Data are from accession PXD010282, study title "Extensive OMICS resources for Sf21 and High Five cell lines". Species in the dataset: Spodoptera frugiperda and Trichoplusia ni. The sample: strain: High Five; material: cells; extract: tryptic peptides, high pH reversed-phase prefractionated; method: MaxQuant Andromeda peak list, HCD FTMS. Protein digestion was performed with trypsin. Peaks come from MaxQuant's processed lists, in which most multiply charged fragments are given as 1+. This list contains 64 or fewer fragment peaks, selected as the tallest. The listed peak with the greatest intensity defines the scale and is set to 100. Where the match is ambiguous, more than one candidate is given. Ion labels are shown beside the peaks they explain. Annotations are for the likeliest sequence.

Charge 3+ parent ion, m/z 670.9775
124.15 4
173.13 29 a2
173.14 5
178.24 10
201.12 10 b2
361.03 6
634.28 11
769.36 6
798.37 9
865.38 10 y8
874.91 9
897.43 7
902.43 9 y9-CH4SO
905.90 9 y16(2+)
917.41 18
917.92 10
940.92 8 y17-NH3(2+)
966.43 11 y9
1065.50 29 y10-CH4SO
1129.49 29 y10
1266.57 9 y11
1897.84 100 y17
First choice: ISSESLQHYTGTNM[Oxidation]SPSR [highly likely, 90%]
PTMs: oxidation on M14
Theoretical neutral mass: 2009.9113 Da
Precursor error: -0.3 ppm
Explained intensity: 73%
Bond coverage: 6 of 17
Taxon: Trichoplusia ni
Measured neutral mass: 2009.911 Da
Order not fixed by the main ion series: S3-Q7, G11-R18